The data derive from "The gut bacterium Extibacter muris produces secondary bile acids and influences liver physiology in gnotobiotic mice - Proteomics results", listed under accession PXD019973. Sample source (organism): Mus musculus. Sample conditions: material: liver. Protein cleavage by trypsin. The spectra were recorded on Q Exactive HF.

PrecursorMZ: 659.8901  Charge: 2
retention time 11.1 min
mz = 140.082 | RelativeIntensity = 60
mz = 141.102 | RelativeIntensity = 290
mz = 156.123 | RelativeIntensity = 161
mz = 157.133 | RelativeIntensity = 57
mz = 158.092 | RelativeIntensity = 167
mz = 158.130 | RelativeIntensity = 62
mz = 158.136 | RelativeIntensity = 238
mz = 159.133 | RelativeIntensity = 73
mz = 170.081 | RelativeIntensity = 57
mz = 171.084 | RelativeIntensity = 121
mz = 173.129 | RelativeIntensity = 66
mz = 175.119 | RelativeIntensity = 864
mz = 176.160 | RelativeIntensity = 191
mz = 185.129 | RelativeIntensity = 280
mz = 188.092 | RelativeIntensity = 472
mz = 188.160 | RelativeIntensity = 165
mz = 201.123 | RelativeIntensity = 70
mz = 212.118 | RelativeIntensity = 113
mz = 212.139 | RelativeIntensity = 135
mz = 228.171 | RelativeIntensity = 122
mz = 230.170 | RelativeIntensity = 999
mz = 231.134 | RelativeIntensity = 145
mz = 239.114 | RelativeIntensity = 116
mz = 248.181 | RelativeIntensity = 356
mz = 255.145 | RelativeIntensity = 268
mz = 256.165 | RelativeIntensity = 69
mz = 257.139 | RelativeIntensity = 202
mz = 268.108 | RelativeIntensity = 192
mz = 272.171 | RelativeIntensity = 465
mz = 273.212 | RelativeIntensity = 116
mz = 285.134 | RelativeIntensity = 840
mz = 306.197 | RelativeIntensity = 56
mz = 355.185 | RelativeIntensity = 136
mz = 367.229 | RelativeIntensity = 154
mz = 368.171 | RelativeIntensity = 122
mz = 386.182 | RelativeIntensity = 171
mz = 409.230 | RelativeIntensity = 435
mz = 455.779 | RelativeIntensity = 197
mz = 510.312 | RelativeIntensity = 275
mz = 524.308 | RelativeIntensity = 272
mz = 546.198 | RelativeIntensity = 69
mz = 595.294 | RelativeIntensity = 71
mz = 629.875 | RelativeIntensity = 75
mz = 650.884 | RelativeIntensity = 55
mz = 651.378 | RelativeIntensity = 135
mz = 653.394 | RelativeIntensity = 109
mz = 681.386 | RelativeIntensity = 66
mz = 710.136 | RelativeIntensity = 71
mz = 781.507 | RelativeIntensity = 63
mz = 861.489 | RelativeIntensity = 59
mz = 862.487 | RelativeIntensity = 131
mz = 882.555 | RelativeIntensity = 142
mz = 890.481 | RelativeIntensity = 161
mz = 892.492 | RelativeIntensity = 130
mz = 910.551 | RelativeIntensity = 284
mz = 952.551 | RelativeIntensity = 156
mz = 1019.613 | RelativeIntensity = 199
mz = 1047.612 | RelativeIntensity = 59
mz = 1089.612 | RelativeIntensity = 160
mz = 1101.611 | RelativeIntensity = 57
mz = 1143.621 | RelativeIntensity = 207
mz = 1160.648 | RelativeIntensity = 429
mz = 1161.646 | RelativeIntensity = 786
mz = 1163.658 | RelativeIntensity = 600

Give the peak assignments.
175.119 -> y1, 272.171 -> y2, 409.230 -> y3, 595.294 -> y5, 952.551 -> y6, 367.229 -> b1, 781.507 -> b3, 910.551 -> b4, 455.779 -> b4^2, 1047.612 -> b5, 524.308 -> b5^2, 158.092 -> y1-NH3, 255.145 -> y2-NH3, 882.555 -> a4, 1019.613 -> a5, 650.884 -> precursor-H2O^2, 651.378 -> precursor-NH3^2, 681.386 -> int. K(tmt)GEH, 230.170 -> whole tag

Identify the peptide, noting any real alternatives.
(tmt)-HK(tmt)GEHPR (prob. 99%)